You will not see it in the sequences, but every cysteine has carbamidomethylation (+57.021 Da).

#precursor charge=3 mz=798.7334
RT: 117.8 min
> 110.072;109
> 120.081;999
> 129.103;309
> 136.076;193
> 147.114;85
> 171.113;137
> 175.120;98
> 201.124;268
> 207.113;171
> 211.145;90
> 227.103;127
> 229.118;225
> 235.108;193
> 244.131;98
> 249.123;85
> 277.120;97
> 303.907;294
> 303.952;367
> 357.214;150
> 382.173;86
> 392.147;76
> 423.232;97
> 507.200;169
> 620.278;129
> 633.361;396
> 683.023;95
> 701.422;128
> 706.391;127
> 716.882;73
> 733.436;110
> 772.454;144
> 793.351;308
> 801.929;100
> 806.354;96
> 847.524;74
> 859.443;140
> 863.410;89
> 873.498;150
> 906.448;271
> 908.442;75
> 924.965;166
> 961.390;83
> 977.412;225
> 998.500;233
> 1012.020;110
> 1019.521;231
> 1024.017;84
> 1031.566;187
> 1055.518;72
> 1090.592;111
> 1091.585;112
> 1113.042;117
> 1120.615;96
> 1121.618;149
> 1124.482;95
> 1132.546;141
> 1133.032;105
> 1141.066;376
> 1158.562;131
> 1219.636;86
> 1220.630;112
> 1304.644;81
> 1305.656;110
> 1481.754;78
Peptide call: IGNNFMDGLKDGIILCEFIN[Ammonia-loss]K 75%; alternatively something unlisted 25%
Precursor neutral mass: 2393.178 Da
Peak identities:
* 120.081 = immonium F
* 129.103 = y1-18
* 147.114 = y1
* 171.113 = b2
* 227.103 = y2-17
* 244.131 = y2
* 357.214 = y3
* 382.173 = b4-17
* 507.200 = internal NNFM
* 716.882 = y12^2
* 793.351 = y6
* 801.929 = y14^2
* 859.443 = y15^2
* 906.448 = y7
* 924.965 = y16^2
* 998.500 = y17^2
* 1019.521 = y8
* 1055.518 = y18^2
* 1132.546 = y20-17^2
* 1141.066 = y20^2
* 1304.644 = y11
* 1305.656 = y11 isotope

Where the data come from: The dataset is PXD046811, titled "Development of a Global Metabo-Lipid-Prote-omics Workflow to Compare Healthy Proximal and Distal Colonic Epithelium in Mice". The biological material was derived from Mus musculus. Conditions of this sample: genotype: wild type; health: healthy. Peptides were generated by digestion with trypsin. Acquired on Q Exactive HF-X with HCD.